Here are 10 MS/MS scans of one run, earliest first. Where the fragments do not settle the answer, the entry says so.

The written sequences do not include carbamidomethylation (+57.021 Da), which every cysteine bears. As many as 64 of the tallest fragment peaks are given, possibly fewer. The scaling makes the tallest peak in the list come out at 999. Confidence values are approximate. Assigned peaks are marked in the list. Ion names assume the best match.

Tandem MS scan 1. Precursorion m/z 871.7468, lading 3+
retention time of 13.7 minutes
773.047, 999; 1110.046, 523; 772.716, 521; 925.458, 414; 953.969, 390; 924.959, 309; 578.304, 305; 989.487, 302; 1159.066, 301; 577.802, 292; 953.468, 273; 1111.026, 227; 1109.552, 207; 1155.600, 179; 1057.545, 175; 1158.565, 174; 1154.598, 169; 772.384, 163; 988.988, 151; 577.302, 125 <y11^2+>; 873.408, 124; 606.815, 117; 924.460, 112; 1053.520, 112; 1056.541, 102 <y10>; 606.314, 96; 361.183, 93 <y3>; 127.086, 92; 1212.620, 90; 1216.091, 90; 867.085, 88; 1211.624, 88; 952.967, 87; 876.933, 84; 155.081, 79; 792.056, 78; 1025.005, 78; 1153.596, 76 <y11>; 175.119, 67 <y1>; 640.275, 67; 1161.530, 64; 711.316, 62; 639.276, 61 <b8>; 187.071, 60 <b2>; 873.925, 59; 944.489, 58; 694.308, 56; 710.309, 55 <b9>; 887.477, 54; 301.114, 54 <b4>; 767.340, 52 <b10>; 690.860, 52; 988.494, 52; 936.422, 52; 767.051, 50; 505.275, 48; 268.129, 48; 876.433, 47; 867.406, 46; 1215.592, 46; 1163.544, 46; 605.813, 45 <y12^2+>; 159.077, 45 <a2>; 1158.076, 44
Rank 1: GEGGPP[Oxidation]GAAGPP[Oxidation]GGSGPAGPP[Oxidation]GP[Oxidation]QGVKGER
Conf.: 0.30
Other possibilities: something unlisted (0.70)
Observed mass: 2612.219 Da

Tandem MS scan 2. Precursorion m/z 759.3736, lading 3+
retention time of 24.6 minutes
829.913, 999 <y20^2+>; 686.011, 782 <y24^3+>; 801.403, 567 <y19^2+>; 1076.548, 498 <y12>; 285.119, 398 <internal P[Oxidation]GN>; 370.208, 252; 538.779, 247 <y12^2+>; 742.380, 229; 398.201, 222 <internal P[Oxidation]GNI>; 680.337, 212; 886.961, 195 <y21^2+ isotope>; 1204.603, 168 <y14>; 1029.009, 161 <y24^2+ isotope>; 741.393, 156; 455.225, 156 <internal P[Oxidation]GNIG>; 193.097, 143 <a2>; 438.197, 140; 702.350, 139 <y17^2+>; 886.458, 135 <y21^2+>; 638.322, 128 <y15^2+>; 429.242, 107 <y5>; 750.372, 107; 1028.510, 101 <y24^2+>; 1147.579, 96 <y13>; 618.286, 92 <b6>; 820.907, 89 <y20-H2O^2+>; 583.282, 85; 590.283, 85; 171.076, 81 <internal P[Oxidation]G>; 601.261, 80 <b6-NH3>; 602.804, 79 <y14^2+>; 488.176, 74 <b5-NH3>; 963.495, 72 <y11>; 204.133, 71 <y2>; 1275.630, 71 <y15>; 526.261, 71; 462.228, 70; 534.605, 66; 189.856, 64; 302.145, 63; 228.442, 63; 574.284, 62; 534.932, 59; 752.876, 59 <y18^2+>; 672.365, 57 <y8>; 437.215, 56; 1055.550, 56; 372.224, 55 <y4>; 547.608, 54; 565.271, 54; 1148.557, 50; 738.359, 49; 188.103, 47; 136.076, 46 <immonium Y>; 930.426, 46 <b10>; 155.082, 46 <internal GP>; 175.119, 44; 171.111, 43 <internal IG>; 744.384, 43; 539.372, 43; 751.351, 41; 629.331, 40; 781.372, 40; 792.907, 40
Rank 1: GYP[Oxidation]GNIGPTGAAGAP[Oxidation]GPHGSVGPAGK
Conf.: 0.70
Other possibilities: something unlisted (0.30)
Observed mass: 2275.099 Da

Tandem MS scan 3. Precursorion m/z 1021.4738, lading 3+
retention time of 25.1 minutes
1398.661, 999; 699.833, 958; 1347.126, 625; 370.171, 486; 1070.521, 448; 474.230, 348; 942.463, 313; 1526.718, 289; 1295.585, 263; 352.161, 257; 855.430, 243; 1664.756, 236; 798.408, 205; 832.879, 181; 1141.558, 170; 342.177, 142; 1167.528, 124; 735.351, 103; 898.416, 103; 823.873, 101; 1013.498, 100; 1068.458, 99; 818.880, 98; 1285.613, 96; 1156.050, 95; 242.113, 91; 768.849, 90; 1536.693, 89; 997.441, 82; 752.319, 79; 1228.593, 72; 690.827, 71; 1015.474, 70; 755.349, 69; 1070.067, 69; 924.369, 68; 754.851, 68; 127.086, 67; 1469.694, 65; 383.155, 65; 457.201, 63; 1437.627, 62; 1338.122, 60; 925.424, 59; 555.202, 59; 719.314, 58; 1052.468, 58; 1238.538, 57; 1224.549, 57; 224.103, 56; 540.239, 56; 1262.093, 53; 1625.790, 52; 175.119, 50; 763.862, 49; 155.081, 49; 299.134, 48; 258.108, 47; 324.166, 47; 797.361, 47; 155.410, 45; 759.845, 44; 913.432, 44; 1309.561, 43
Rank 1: not identified
Observed mass: 3061.400 Da

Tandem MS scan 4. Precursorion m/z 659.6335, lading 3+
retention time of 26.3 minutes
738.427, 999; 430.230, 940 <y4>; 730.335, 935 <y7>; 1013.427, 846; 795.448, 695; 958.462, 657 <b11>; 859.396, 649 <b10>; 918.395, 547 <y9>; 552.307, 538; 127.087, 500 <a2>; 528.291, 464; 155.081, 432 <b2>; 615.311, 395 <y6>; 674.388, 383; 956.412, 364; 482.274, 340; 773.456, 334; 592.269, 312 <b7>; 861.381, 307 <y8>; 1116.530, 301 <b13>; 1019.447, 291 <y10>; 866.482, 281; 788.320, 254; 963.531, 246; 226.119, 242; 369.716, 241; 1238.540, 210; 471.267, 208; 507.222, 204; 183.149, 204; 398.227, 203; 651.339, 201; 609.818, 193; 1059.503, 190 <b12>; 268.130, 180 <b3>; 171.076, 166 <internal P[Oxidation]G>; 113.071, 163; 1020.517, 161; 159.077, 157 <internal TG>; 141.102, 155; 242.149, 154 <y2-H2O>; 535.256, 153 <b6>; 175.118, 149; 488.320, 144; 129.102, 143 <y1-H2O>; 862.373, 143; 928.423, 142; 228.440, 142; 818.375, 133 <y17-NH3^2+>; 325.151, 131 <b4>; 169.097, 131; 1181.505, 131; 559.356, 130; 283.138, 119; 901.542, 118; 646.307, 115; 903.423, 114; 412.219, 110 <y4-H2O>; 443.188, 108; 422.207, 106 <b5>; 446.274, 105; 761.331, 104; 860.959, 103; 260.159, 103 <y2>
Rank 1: GPP[Oxidation]GPP[Oxidation]GPP[Oxidation]GVTGMDGQP[Oxidation]GP[Oxidation]K
Conf.: 0.35
Other possibilities: something unlisted (0.65)
Observed mass: 1975.879 Da

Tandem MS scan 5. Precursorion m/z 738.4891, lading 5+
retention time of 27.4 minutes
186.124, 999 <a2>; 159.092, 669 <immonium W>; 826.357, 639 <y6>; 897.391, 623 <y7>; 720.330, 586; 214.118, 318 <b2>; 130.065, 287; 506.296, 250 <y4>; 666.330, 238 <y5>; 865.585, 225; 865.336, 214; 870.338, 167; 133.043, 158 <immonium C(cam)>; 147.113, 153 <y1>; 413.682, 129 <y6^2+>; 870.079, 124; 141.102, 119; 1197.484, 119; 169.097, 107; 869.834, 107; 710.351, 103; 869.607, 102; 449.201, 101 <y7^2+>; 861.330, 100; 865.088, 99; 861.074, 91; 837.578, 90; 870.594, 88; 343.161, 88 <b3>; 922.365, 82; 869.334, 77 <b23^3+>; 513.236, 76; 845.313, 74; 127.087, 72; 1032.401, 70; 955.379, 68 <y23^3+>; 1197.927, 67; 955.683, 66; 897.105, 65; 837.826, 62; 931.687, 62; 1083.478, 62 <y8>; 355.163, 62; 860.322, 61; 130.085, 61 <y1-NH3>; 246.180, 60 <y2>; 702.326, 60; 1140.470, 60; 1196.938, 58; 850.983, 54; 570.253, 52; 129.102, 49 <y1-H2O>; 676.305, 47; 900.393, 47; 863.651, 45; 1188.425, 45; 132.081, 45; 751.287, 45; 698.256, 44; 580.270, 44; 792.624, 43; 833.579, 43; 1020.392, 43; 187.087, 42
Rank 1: NVECGAGHFCHDNQSCCKDSQGGWACCPYVK
Conf.: 0.90
Mass error: -4.7 ppm
Intensity explained: 52%
Backbone bonds with an ion: 10 of 30
Protein match: Progranulin (Grn, P23785)
Residues: 513-543
Species: Rattus norvegicus
Observed mass: 3687.409 Da

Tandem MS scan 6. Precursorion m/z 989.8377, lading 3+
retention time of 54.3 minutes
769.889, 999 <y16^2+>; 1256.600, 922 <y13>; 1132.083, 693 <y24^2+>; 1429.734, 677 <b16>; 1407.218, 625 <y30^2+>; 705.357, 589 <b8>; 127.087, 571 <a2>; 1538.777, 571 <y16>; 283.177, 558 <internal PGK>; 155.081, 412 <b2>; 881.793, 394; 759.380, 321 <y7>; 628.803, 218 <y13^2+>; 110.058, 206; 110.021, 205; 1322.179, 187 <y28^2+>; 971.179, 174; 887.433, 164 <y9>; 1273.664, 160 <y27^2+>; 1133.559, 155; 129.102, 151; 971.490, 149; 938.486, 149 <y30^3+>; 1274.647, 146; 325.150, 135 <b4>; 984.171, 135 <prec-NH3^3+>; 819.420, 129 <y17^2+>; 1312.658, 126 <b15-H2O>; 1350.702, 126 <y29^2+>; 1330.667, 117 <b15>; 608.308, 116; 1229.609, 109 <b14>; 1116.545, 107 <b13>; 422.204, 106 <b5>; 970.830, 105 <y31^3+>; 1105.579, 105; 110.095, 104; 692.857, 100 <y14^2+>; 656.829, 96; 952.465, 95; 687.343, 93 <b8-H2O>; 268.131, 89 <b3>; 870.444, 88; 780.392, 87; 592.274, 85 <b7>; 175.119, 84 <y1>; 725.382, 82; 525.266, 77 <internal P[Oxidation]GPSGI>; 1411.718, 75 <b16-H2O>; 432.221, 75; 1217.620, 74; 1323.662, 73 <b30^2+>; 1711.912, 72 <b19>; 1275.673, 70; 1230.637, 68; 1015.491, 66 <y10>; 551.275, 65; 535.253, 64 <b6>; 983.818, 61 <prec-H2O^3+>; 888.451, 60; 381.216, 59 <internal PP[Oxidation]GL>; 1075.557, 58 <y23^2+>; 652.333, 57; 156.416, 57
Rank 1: GPP[Oxidation]GPP[Oxidation]GLP[Oxidation]GPSGITVPGKP[Oxidation]GAQGAP[Oxidation]GPP[Oxidation]GFR
Conf.: 0.65
Other possibilities: something unlisted (0.35)
Observed mass: 2966.491 Da

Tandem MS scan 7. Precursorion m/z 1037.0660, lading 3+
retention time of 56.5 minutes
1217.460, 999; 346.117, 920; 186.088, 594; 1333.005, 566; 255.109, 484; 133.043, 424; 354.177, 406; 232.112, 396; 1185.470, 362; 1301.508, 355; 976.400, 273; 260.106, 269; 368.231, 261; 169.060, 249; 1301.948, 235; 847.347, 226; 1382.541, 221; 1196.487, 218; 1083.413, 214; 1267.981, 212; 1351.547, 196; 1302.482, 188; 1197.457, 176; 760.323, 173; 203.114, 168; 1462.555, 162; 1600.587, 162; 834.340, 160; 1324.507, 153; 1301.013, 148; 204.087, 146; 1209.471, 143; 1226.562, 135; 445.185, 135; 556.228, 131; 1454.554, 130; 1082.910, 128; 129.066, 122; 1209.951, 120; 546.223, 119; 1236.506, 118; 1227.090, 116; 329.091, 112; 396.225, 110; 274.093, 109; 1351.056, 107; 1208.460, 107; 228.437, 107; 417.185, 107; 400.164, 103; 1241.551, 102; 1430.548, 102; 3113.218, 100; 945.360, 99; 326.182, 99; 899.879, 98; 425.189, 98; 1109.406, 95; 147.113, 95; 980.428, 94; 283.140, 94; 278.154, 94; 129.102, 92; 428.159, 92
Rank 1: no confident match
Observed mass: 3108.176 Da

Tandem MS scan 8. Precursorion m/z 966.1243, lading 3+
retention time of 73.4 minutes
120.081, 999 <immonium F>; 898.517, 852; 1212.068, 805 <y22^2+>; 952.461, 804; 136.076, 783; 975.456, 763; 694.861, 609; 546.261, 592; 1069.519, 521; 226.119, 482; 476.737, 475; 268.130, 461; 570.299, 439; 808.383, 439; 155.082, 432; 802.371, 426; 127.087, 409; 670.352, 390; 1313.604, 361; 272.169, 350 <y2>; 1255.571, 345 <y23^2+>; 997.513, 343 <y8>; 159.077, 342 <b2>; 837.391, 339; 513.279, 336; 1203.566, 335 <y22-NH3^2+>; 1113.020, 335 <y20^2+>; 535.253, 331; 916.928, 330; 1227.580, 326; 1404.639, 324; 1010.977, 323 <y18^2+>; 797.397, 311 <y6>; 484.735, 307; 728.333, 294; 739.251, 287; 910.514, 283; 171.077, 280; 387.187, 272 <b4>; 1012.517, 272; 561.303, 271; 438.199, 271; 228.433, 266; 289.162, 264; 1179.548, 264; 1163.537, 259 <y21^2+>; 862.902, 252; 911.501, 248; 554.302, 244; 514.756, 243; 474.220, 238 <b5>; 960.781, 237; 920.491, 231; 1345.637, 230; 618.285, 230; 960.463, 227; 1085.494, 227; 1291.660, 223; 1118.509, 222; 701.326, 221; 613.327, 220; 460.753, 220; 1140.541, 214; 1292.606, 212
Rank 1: TGLDSPTGFDSSDVTANSFTVHW[Dioxidation]VAPR
Conf.: 0.35
Other possibilities: something unlisted (0.65)
Observed mass: 2895.351 Da

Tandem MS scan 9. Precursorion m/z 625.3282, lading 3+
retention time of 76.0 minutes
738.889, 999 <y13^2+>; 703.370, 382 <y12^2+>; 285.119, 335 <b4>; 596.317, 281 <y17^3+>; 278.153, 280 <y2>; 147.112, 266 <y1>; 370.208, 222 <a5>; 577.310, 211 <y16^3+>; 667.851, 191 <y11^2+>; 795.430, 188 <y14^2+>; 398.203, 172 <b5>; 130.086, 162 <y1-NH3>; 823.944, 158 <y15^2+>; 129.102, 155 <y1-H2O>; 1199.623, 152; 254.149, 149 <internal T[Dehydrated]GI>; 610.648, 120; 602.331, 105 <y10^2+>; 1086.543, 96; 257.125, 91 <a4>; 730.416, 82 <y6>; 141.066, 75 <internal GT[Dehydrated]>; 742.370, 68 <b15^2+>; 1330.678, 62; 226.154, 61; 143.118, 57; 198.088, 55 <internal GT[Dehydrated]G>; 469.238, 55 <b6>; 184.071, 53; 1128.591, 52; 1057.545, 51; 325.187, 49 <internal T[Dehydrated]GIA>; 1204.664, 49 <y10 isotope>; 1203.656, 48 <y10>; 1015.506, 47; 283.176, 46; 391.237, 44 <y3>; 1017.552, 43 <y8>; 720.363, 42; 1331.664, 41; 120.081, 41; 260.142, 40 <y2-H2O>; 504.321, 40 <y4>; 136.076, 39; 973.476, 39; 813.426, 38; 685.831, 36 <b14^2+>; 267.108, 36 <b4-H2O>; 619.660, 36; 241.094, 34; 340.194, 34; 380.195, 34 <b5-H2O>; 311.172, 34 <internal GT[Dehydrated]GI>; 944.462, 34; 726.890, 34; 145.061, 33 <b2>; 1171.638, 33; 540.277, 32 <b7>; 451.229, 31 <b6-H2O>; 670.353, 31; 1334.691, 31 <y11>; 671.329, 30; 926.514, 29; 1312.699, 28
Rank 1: SGT[Dehydrated]GIAAMSVMRPELIMK
Conf.: 0.75
Other possibilities: S[Dehydrated]GTGIAAMSVMRPELIMK (0.10)
Protein match: V-type proton ATPase 16 kDa proteolipid subunit c (Atp6v0c, P63081)
Residues: 37-54
Species: Rattus norvegicus
Observed mass: 1872.963 Da

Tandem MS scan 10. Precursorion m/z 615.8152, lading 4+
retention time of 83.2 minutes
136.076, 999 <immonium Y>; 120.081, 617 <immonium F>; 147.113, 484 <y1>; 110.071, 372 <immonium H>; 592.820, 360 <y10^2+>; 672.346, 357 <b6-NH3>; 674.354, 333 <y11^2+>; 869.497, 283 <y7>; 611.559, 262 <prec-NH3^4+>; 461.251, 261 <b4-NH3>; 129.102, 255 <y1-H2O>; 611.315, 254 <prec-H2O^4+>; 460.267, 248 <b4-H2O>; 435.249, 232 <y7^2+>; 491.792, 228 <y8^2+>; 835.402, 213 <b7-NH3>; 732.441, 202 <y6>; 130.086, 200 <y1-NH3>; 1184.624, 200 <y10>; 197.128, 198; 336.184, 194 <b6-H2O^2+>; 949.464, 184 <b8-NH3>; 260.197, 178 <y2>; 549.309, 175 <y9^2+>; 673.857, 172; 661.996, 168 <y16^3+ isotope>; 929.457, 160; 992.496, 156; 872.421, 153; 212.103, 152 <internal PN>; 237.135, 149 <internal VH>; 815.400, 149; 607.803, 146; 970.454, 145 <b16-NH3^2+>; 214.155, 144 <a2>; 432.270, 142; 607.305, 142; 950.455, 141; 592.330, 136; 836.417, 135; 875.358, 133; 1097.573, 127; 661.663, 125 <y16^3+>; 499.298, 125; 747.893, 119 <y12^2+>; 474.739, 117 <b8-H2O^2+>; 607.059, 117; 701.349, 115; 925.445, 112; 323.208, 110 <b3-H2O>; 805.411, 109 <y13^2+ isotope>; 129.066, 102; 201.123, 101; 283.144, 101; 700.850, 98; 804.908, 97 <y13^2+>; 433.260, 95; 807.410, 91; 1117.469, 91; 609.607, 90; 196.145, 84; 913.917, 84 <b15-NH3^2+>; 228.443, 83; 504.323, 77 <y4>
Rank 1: QIVHPNYNFYSN[Deamidated]LHDIMLLK
Conf.: 0.98
Mass error: +0.4 ppm
Intensity explained: 71%
Backbone bonds with an ion: 12 of 19
Protein match: Mast cell protease 1 (Mcpt1, P09650)
Residues: 95-114
Species: Rattus norvegicus
Observed mass: 2459.232 Da

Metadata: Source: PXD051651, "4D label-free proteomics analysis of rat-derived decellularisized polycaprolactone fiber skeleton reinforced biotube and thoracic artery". The sample derives from Rattus norvegicus. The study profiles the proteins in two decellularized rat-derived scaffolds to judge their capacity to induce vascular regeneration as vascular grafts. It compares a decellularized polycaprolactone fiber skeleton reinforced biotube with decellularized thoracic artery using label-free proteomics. The sample: material: decellularized polycaprolactone fiber reinforced biotube. Digestion enzyme: trypsin. For these measurements the instrument was Orbitrap Fusion and fragmentation was done by HCD.